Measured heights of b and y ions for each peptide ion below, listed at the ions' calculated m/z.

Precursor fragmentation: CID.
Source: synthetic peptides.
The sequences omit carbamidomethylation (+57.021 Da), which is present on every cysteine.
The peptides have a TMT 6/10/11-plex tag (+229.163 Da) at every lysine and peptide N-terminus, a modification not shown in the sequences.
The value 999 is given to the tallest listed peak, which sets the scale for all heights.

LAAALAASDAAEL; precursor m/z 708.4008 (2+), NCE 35
[261.145,118] y(2),
[332.182,59] y(3),
[343.254,176] b(1),
[414.291,118] b(2),
[485.328,118] b(3),
[518.246,118] y(5),
[556.366,235] b(4),
[605.278,411] y(6),
[669.450,999] b(5),
[676.315,764] y(7),
[740.487,705] b(6),
[747.352,294] y(8),
[811.524,764] b(7),
[860.436,118] y(9),
[898.556,352] b(8),
[931.473,118] y(10),
[1002.510,59] y(11),
[1013.583,294] b(9),
[1073.547,118] y(12),
[1084.620,470] b(10),
[1155.657,764] b(11)

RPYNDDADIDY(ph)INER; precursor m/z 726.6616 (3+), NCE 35
[304.162,20] y(2),
[323.697,20] b(3)++,
[380.719,50] b(4)++,
[386.271,60] b(1),
[387.663,20] y(5)++,
[418.204,40] y(3),
[438.232,779] b(5)++,
[495.746,849] b(6)++,
[501.718,20] y(7)++,
[531.289,190] y(4),
[559.232,10] y(8)++,
[588.778,999] b(8)++,
[594.750,20] y(9)++,
[645.320,180] b(9)++,
[646.387,40] b(3),
[702.833,729] b(10)++,
[709.777,150] y(11)++,
[760.430,30] b(4),
[774.318,320] y(5),
[824.348,190] b(11)++,
[848.330,10] y(13)++,
[875.457,40] b(5),
[880.890,60] b(12)++,
[889.345,250] y(6),
[896.857,40] y(14)++,
[937.912,60] b(13)++,
[990.484,40] b(6),
[1002.429,569] y(7),
[1061.521,20] b(7),
[1117.456,80] y(8),
[1176.548,40] b(8),
[1188.493,280] y(9),
[1303.520,170] y(10)

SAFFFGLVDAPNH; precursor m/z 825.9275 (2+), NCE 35
[270.120,30] y(2),
[317.202,20] b(1),
[367.172,200] y(3),
[388.239,30] b(2),
[438.210,250] y(4),
[535.308,100] b(3),
[553.237,90] y(5),
[652.305,60] y(6),
[682.376,160] b(4),
[765.389,20] y(7),
[829.445,90] b(5),
[886.466,200] b(6),
[969.479,50] y(9),
[999.550,300] b(7),
[1098.619,330] b(8),
[1116.547,40] y(10),
[1213.646,999] b(9),
[1263.616,30] y(11),
[1284.683,809] b(10),
[1334.653,20] y(12),
[1495.778,160] b(12)